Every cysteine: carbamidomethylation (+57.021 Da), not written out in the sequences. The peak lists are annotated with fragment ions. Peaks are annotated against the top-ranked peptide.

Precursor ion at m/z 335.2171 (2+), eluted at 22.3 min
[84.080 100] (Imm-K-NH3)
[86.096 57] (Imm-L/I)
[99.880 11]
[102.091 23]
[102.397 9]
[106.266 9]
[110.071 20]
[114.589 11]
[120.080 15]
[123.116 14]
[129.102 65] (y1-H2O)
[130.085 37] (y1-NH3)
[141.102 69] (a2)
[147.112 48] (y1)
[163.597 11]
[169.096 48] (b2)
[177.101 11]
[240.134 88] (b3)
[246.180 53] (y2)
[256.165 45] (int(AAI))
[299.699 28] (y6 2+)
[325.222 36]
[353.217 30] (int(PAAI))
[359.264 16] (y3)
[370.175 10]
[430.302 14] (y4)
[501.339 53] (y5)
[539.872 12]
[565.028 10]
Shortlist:
1. APAAIVK | 99%
Modifications: none; Monoisotopic mass: 668.4221 Da; Precursor mass error: -3.7 ppm; Backbone bonds with an ion: 6 of 6; Protein match: Peptidase families S8 and S53, subtilisin, kexin, sedolisin (Fjoh_1190, A5FKP7); Taxon: Flavobacterium johnsoniae; Neutral mass: 668.420 Da; Stretches of unproven order: none

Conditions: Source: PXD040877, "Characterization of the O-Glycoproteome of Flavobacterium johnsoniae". The sample was obtained from Flavobacterium johnsoniae UW101. Conditions of this sample: strain: UW101; extract: SDS-PAGE gel bands, trypsin digest. The digesting enzyme was trypsin. The instrument in this experiment was Orbitrap Fusion Lumos.